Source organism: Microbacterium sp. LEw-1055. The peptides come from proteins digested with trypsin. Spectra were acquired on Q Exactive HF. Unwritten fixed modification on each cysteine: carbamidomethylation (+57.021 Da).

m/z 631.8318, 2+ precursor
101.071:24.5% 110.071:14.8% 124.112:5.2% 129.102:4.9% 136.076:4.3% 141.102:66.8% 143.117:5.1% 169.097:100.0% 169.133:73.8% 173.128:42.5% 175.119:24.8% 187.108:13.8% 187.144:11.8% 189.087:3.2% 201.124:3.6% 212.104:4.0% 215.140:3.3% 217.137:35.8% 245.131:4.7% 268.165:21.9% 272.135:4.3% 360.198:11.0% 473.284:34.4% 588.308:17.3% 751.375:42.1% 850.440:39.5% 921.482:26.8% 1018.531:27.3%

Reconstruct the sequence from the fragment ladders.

The precursor appears at m/z 631.8318 with charge 2+; its neutral mass is 1261.649 Da.

y ions in order from the C-terminus, measured from water plus a proton (19.018):
y1 175.119: +156.101 = R
y3 360.198: +185.079 = a gap consistent with A + N, or G + Q
y4 473.284: +113.086 = L/I
y5 588.308: +115.024 = D
y6 751.375: +163.067 = Y
y7 850.440: +99.065 = V
y8 921.482: +71.042 = A
y9 1018.531: +97.049 = P
Last y ion to whole peptide (MH+): 244.13 = a gap consistent with F + P, or L/I + M

That gives {244.13}PAVYDL{185.079}R; these steps do not settle the rest. Each L may be isoleucine.

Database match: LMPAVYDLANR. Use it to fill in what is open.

Gap 244.13 -> LM (244.125)
Gap 185.079 -> AN (185.080)
Its calculated mass is 1261.649 Da, and the precursor gives 1261.649.

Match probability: 0.99
Matched peaks:
136.076 imm Y
141.102 internal PA-CO
169.097 internal PA
175.119 y1
217.137 a2
245.131 b2
268.165 internal PAV
272.135 y2-NH3
360.198 y3
473.284 y4
588.308 y5
751.375 y6
850.440 y7
921.482 y8
1018.531 y9